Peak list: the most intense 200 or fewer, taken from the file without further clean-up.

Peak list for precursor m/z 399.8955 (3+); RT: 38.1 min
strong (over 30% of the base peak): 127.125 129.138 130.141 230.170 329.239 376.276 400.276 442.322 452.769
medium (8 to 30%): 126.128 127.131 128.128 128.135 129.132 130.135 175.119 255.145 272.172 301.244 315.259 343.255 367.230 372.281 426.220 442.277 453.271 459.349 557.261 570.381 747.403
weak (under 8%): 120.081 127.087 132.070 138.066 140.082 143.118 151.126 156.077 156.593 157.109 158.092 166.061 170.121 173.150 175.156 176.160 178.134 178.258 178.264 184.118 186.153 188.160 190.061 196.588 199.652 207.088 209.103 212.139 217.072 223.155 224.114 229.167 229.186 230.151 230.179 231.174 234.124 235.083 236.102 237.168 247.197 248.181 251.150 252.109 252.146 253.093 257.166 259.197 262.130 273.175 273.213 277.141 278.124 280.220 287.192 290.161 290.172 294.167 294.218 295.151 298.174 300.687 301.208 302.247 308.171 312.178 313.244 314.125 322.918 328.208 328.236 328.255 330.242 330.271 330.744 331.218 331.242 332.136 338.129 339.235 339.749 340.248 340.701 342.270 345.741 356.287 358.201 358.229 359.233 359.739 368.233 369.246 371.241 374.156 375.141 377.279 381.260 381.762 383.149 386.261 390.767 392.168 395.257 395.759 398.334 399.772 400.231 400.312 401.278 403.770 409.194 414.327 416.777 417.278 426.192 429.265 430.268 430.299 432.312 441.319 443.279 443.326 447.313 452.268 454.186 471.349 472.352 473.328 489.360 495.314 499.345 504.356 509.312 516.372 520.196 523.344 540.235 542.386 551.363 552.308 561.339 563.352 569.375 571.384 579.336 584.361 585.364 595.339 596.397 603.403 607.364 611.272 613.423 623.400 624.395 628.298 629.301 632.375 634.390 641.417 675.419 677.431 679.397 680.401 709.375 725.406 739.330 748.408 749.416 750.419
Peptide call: (+229.16)-VLQAMNHR, probability 99%
Precursor mass error: -0.4 ppm
Cleavages seen: 7 of 7
Neutral mass: 1196.665 Da
Identified fragments:
126.128	reporter
127.125	reporter
127.131	reporter
128.128	reporter
128.135	reporter
129.132	reporter
129.138	reporter
130.135	reporter
130.141	reporter
156.593	y2++
157.109	y1-H2O+
158.092	y1-NH3+
175.119	y1+
230.170	cleaved tag
231.174	cleaved tag 13C
294.167	y2-H2O+
295.151	y2-NH3+
301.244	a1+
302.247	a1+ 13C
312.178	y2+
329.239	b1+
330.242	b1+ 13C
383.149	int. MNH
409.194	y3-NH3+
414.327	a2+
426.220	y3+
442.322	b2+
443.326	b2+ 13C
454.186	int. AMNH
540.235	y4-NH3+
542.386	a3+
557.261	y4+
570.381	b3+
571.384	b3+ 13C
611.272	y5-NH3+
613.423	a4+
624.395	b4-NH3+
628.298	y5+
629.301	y5+ 13C
641.417	b4+
739.330	y6-NH3+

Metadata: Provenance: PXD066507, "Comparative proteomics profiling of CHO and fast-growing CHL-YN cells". Sample organism: Cricetulus griseus. Recorded for this sample: tmt channels: CHO-K1-IgG cells, CHL-YN-IgG cells, lung tissue (triplicates); fraction: 12. The digesting enzyme was trypsin. Fragmentation by HCD; spectra measured on Orbitrap Fusion Lumos.